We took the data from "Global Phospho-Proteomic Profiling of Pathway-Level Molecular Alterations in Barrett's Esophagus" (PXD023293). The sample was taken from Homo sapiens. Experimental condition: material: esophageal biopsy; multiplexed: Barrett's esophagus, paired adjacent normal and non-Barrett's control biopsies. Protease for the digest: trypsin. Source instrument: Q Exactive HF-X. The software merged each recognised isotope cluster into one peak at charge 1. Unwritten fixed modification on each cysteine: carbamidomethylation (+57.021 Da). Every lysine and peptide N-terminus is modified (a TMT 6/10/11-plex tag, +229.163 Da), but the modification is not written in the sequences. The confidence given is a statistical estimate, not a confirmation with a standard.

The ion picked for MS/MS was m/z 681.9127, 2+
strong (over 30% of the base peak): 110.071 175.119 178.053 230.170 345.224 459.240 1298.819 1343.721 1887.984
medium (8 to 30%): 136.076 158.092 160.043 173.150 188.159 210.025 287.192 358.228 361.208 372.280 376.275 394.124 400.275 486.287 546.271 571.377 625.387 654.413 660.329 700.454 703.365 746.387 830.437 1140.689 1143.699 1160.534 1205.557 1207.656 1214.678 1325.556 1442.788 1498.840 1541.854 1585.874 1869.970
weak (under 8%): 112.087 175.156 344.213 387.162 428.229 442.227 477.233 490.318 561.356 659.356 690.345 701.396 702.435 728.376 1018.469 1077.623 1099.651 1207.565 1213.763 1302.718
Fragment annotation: y1 +K 376.275, b1 +Q 358.228, b2 +Q 486.287, y4-CH4SO 700.454, a3 571.377, tag ion 230.170
Candidates:
1) QQIM(+15.99)QLK - 0.50
2) QTIEERK isolated at M+1 - 0.05
3) other - 0.45